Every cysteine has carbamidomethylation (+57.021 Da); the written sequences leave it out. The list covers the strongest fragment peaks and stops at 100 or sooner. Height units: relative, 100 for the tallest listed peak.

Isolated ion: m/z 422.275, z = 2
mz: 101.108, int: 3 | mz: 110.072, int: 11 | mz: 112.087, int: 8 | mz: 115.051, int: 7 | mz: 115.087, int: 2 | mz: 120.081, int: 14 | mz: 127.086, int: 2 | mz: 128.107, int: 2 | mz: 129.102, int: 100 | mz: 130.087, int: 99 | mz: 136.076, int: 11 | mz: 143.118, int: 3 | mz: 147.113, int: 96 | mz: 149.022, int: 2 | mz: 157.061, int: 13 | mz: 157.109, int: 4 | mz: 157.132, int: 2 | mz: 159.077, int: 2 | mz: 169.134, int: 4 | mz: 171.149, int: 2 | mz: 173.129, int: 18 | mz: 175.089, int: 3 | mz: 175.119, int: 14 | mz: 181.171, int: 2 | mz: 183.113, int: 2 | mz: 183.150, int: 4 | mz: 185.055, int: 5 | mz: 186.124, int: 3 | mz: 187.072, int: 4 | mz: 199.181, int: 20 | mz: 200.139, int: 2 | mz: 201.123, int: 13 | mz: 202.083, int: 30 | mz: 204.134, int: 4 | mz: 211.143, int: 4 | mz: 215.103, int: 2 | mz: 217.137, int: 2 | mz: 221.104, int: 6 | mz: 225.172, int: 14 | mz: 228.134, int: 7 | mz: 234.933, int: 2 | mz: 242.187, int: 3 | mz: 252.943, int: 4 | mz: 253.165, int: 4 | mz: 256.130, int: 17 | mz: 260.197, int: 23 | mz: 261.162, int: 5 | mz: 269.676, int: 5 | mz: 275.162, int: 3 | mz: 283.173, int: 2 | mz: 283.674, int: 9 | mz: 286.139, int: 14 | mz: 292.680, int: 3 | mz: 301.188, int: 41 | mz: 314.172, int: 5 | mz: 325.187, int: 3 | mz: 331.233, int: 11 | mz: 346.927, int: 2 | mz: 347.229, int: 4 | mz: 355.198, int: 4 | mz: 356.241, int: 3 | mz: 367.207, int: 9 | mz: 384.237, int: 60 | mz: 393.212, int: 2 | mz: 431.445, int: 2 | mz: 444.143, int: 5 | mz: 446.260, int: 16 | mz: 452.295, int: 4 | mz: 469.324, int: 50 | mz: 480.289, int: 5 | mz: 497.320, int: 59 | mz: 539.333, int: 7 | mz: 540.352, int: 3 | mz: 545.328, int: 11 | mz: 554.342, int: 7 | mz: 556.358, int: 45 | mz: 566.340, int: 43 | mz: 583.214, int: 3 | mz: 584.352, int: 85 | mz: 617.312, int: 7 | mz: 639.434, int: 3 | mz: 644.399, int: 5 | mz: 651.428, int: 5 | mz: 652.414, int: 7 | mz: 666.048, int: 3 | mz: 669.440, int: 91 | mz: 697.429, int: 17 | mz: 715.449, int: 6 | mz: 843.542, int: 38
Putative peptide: RINLSLK (confidence 60%)
Fragment assignments:
101.11 imm K
112.09 imm R-NH3
129.10 y1-H2O
130.09 y1-NH3
147.11 y1
173.13 internal-LS-CO
183.11 internal-LS-H2O
200.14 internal-IN-CO
201.12 internal-LS
228.13 internal-IN
242.19 y2-H2O
253.17 b2-NH3
260.20 y2
283.67 b5-H2O(2+)
292.68 b5(2+)
347.23 y3
356.24 a3
367.21 b3-NH3
384.24 b3
469.32 a4
480.29 b4-NH3
497.32 b4
556.36 a5
566.34 b5-H2O
584.35 b5
669.44 a6
697.43 b6
843.54 parent
Further peaks fit a co-eluting peptide: SNVVDAIK/2 at m/z 423.24, with b2 202.08, y3 331.23, y4 446.26, y5 545.33, y6 644.40

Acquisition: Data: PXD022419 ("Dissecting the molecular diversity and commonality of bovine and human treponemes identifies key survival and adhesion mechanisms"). Conditions of this sample: material: cell pellet. Digested with trypsin. MS used: Q Exactive.